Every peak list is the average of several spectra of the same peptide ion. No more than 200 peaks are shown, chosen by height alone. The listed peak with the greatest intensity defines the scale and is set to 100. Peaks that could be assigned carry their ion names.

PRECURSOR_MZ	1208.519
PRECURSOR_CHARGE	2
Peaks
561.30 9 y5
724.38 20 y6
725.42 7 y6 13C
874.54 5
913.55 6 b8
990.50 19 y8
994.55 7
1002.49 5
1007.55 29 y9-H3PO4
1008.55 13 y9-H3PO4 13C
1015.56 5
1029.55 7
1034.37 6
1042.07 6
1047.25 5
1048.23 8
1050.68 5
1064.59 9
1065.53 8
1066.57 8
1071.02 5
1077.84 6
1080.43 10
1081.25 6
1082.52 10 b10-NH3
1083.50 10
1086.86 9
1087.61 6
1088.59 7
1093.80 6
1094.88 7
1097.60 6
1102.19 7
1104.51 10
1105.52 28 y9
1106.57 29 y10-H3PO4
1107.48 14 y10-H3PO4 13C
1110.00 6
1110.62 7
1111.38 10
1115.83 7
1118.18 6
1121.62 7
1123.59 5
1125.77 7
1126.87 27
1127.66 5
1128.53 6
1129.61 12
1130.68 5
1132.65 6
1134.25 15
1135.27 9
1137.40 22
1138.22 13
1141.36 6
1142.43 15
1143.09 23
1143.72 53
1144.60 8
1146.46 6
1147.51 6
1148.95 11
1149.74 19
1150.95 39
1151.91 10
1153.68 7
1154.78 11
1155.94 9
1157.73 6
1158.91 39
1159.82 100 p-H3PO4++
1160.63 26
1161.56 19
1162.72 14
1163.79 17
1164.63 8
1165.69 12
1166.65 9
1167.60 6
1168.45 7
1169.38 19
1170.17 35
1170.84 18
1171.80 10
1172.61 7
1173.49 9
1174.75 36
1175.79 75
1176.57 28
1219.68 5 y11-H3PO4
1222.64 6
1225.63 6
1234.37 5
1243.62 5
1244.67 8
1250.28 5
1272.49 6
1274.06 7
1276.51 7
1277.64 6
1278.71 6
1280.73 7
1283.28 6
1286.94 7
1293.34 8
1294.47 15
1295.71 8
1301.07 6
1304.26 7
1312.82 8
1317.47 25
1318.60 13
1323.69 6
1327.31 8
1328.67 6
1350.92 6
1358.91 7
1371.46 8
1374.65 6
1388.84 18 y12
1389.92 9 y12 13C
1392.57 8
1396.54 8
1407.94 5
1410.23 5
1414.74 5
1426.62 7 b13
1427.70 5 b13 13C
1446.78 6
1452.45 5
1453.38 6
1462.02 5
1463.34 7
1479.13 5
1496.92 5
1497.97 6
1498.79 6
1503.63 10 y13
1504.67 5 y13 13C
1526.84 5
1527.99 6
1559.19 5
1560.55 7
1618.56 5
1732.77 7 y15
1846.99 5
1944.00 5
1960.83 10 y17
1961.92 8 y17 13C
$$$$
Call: NNNINNNDDALVDS(ph)VYGDIEK, probability 0.99
Modified residues: phosphorylation on S14 | Elemental formula: C96H151N28O43P | Explained intensity: 22% | Residues the ladder does not order: N1-I4, N7-D8, A10-V12, S14-V15, G17-K21

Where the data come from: Taxon: Plasmodium falciparum. The fragments were produced by CID. MS2 resolution: low (0.5 m/z tolerance).